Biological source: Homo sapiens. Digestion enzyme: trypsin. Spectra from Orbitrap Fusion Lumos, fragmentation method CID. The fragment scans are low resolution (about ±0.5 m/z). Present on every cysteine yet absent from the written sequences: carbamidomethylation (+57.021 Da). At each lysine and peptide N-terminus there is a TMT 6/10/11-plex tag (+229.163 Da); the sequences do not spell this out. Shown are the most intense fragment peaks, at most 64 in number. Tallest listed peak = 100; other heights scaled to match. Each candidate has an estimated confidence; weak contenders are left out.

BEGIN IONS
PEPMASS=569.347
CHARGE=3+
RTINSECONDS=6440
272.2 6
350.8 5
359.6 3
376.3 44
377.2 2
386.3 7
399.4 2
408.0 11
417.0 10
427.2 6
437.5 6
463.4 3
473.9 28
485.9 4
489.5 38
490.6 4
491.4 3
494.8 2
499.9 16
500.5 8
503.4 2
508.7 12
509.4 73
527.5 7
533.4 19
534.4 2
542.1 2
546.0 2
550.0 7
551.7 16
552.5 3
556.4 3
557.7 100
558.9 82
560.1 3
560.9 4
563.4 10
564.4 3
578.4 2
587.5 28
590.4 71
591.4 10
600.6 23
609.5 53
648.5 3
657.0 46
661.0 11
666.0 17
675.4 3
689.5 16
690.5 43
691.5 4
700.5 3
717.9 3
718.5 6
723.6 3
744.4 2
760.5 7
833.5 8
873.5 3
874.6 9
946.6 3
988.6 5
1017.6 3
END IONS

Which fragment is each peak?
* 590.4 = y3 or y8^2
* 609.5 = b9^2
* 657.0 = b10-H2O^2
* 376.3 = y1
* 690.5 = b4
* 489.5 = y2
* 600.6 = b9-H2O^2
* 666.0 = b10^2
* 499.9 = y7-H2O^2
* 689.5 = y10^2
* 508.7 = y7^2
* 408.0 = y5-H2O^2
* 563.4 = prec-H2O^3
* 417.0 = y5^2
* 874.6 = b6
* 527.5 = b3
* 718.5 = y4
* 988.6 = b7
* 691.5 = b4 isotope
* 490.6 = y2 isotope
* 700.5 = y4-H2O
* 377.2 = y1 isotope
* 494.8 = b7^2

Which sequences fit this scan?
VVVYPSNQTLK (99%)

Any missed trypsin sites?
Zero missed sites.

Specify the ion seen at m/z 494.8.
Ion b7^2 is the peak at m/z 494.8: the first 7 residues (VVVYPSN), charge 2+.

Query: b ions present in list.
b3, b4, b6, b7, b9 and b10.